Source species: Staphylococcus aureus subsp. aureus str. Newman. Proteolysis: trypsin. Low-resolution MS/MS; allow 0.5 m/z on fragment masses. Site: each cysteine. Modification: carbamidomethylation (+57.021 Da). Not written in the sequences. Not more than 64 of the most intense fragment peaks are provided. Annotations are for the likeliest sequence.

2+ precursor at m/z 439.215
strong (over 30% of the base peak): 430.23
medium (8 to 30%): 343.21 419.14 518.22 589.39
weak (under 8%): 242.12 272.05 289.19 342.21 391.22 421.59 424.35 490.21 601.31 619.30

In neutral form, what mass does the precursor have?
Result 876.415 Da; calc: (m/z − 1.00728) × 2.

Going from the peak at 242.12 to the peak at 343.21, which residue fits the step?
A difference of 101.09 is observed; it matches threonine (T), residue mass 101.05.

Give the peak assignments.
242.12 = y(2)+, 272.05 = b(2)-NH3+, 289.19 = b(2)+, 343.21 = y(3)+, 419.14 = b(3)-NH3+, 424.35 = y(4)-H2O+, 430.23 = precursor-H2O++, 518.22 = b(4)-NH3+, 589.39 = y(5)+, 619.30 = b(5)-NH3+

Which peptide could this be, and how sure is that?
  QCFVTGR(+10) [99%]